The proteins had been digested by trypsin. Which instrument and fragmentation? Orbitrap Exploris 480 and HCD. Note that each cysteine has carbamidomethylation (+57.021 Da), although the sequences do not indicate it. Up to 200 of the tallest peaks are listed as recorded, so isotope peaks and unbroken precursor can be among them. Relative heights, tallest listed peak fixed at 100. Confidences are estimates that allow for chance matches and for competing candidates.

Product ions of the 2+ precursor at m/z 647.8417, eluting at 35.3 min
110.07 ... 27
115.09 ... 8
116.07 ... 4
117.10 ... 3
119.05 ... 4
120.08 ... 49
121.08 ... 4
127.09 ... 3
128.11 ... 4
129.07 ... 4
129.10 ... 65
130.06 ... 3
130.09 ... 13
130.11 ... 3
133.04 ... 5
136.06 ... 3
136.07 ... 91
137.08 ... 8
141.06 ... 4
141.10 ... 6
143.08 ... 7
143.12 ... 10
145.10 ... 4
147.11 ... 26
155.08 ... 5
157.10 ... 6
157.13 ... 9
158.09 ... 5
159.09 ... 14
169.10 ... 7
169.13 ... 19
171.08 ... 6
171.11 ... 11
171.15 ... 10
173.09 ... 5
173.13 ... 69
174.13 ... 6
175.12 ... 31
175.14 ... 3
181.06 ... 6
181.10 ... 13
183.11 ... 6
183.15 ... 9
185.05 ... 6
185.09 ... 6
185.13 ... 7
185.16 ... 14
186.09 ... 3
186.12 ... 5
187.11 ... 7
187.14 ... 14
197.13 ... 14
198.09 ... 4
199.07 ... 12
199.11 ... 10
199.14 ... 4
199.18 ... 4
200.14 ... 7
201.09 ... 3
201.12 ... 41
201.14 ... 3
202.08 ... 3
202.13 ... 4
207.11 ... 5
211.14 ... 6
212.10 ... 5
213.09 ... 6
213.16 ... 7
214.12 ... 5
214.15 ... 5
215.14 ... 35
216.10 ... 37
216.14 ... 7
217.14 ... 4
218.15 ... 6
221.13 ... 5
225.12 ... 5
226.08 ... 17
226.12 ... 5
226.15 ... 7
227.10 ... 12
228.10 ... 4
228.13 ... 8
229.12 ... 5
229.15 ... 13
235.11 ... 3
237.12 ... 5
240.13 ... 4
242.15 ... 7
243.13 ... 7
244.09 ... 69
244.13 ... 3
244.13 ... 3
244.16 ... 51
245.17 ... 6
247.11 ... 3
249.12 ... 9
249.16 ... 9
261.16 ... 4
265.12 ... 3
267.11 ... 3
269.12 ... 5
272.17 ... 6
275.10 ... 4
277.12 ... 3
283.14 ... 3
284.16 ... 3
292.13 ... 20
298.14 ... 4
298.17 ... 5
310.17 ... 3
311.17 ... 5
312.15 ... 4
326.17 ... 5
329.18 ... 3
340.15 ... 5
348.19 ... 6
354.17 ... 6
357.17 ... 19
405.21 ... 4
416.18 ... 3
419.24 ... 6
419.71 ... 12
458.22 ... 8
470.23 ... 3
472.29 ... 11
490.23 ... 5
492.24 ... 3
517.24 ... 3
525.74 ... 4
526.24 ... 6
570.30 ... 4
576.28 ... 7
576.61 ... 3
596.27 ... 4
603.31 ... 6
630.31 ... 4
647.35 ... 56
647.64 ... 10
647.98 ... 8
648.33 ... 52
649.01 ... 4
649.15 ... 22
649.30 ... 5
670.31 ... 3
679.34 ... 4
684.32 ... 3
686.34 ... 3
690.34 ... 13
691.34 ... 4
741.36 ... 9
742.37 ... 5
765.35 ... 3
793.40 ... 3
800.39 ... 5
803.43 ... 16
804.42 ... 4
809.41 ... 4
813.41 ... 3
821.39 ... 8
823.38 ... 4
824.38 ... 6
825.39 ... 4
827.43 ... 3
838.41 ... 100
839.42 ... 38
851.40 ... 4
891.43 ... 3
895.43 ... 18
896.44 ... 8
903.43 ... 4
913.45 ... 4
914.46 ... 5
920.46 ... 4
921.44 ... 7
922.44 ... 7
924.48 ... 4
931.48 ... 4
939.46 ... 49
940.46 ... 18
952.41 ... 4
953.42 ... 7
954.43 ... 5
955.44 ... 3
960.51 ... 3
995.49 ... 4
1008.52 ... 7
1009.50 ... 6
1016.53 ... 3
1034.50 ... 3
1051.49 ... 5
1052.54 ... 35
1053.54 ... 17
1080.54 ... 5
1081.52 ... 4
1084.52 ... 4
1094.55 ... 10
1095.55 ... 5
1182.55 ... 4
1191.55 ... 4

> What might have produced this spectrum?
TVYQISIMDPK (confidence 99%)

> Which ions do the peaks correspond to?
136.07: Imm-Y
173.13: a_2
129.10: y_1-H2O
244.16: y_2
201.12: b_2
147.11: y_1
803.43: y_7
690.34: y_6
130.09: y_1-NH3
1094.55: y_9
137.08: Imm-Y 13C
226.15: y_2-H2O
603.31: y_5
183.11: b_2-H2O
174.13: a_2 13C
245.17: y_2 13C
1095.55: y_9 13C
914.46: y_8-NH3
311.17: int QIS-H2O
490.23: y_4
804.42: y_7 13C
691.34: y_6 13C
202.13: b_2 13C
931.48: y_8
492.24: b_4
329.18: int QIS
130.11: y_1-H2O 13C
Looks chimeric with: NEITPGNFTFR (2+), giving y_1 175.12, b_2 244.09, b_3 357.17, b_4 458.22, y_4 570.30, y_6 741.36, y_7 838.41, y_8 939.46, y_9 1052.54